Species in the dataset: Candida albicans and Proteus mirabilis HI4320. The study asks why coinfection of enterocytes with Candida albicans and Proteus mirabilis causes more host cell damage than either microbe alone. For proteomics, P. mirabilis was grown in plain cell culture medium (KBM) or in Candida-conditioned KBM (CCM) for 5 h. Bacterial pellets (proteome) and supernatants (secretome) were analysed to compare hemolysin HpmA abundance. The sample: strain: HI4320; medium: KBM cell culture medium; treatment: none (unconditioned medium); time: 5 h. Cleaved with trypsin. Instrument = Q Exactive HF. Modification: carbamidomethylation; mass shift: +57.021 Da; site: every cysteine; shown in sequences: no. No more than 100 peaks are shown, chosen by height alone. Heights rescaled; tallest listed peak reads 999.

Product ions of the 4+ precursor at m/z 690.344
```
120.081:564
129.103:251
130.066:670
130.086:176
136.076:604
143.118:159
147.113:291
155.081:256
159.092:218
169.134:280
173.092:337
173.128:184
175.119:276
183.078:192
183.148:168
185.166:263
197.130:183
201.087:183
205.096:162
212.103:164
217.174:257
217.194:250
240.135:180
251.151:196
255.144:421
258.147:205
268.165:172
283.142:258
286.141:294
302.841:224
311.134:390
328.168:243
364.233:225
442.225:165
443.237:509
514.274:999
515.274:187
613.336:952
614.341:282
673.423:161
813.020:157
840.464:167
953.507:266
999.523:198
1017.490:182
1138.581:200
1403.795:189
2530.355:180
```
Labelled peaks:
  175.119 y1
  443.237 y4
  514.274 y5
  613.336 y6
  840.464 y8
  201.087 b2
  442.225 b5
  255.144 y2-17
  183.078 b2-18
  311.134 b4-18
  173.092 a2
  212.103 internal NP
  120.081 immonium F
  136.076 immonium Y
  515.274 y5+i
  614.341 y6+i
Peptide call: EAGAIVSDFTGNHGYLQTGNIVAGNPR [0.90]
PTMs: none; Theoretical neutral mass: 2757.3471 Da; Bonds covered: 7 of 26; From protein: Inositol-1-monophosphatase (suhB, B4EZV1); Residues: 222-248; Taxon: Proteus mirabilis; Neutral mass: 2757.347 Da; Residues the ladder does not order: E1-A2, G3-I5, V6-G19, N20-I21, G24-P26